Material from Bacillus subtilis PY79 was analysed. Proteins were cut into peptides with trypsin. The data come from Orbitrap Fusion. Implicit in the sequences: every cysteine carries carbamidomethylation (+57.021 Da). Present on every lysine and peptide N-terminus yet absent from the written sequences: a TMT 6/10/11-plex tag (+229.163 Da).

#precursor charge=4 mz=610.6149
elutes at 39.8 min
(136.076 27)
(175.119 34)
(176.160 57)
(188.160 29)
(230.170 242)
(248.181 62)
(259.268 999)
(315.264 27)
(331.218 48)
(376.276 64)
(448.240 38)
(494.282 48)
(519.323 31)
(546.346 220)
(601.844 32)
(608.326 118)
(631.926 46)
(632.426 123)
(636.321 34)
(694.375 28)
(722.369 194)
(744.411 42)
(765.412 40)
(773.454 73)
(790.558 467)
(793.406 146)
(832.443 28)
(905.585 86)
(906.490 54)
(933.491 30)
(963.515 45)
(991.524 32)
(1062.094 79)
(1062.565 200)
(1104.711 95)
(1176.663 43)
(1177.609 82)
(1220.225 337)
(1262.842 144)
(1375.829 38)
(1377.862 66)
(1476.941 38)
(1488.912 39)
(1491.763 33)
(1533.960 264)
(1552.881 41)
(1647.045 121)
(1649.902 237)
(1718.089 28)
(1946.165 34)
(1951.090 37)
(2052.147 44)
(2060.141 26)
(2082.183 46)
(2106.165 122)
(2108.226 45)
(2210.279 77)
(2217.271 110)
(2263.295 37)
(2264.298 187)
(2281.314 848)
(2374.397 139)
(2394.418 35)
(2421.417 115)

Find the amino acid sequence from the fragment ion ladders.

In neutral form, the 4+ precursor at m/z 610.6149 has a mass of 2438.430 Da.

y series, reading in from the C-terminus, initial value water plus a proton (19.018):
y1 376.276: +357.258 = K(+229.16)
y3 790.558: +414.282 = maybe G + K(+229.16); order not shown
y4 905.585: +115.027 = a gap consistent with D
y5 1262.842: +357.257 = K(+229.16)
y6 1377.862: +115.020 = D
y7 1476.941: +99.079 = V
y8 1533.960: +57.019 = G
y9 1647.045: +113.085 = L/I
y10 1718.089: +71.044 = A
y12 1946.165: +228.076 = maybe M + P, or N + N; order not shown
Spacing between the final y ion and MH+: 493.27 = maybe T + Y, after taking off the terminal +229.16; order not shown

Start at 1.007 (a proton) and follow the b series from the N-terminus:
b1 331.218: +330.211 = T with the terminal +229.16
b2 494.282: +163.064 = Y
b3 608.326: +114.044 = N
b4 722.369: +114.043 = N
b5 793.406: +71.037 = A
b6 906.490: +113.084 = L/I
b7 963.515: +57.025 = G
b9 1177.609: +214.094 = maybe D + V; order not shown
b11 1649.902: +472.293 = maybe D + K(+229.16); order not shown
Last b ion to MH+ minus water: 771.53 = a gap (residues unknown)

Combined: TYNNALGVDK{115.027}{414.282}K. These steps give only the mass of each gap. Any L could be I.

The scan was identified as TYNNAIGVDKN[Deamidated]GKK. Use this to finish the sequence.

Gap 115.027 -> N[Deamidated] (115.027)
Gap 414.282 -> GK[TMT6plex] (414.279)
The whole peptide comes to 2438.430 Da, against 2438.430 measured.

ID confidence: very strong
Identified fragments: 790.558 [y3] | 1220.225 [precursor++] | 1533.960 [y8] | 230.170 [whole tag] | 1649.902 [b11] | 722.369 [b4] | 793.406 [b5] | 1262.842 [y5] | 1647.045 [y9] | 608.326 [b3] | 905.585 [y4] | 1177.609 [b9] | 1377.862 [y6] | 376.276 [y1] | 906.490 [b6] | 331.218 [b1] | 494.282 [b2] | 631.926 [y5++] | 963.515 [b7] | 765.412 [a5] | 1476.941 [y7] | 1946.165 [y12] | 1718.089 [y10] | 694.375 [a4] | 136.076 [imm. Y]